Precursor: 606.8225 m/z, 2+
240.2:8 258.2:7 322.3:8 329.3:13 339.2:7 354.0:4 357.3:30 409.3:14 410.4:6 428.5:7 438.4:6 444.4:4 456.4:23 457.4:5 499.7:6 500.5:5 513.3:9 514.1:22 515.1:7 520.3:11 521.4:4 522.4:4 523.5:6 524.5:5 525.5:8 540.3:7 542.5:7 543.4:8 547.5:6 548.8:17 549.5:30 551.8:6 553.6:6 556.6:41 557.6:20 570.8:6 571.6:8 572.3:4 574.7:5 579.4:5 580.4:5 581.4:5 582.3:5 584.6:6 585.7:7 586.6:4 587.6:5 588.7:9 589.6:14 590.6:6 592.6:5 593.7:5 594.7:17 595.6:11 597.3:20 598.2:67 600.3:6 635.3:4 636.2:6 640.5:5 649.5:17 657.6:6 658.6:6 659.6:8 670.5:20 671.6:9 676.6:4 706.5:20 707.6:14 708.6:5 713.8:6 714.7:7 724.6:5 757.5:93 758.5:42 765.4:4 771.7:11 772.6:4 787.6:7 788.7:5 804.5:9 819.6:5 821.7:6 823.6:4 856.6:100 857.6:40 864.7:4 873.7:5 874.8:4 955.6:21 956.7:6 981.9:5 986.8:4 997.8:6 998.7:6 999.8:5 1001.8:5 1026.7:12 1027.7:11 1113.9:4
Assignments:
322.3	y(2) +FR
409.3	y(3) +S
556.6	y(4) +F
670.5	y(5) +N
757.5	y(6) +S
856.6	y(7) +V
955.6	y(8) +V
1026.7	y(9) +A
514.1	y(9)++
258.2	b(3) +VSA
357.3	b(4) +V
456.4	b(5) +V
543.4	b(6) +S
657.6	b(7) +N
804.5	b(8) +F
240.2	b(3)-H2O
438.4	b(5)-H2O
525.5	b(6)-H2O
640.5	b(7)-NH3
787.6	b(8)-NH3
329.3	a(4)
598.2	precursor-H2O++
457.4	b(5) 13C
671.6	y(5) 13C
758.5	y(6) 13C
857.6	y(7) 13C
956.7	y(8) 13C
Match: VSAVVSNFSFR
Match confidence: 99%
Also possible: none in contention
Elemental formula: C55H85N15O16
Precursor mass error: +0.5 ppm
Bonds covered: 8 of 10
From protein: NADH-ubiquinone oxidoreductase 21kDa subunit N-terminal domain-containing protein (SELMODRAFT_229708, D8TAT4)

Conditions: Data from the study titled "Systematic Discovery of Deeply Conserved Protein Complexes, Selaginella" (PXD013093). The biological material was derived from Selaginella moellendorffii. Conditions of this sample: run type: fraction series; material: green tissue; extract: native protein extract, size exclusion chromatography; fraction: SEC fraction 05. Proteins were cut into peptides with trypsin. The experiment used Orbitrap Fusion Lumos as its mass spectrometer. Fragment masses are of low resolution, good to about 0.5 m/z.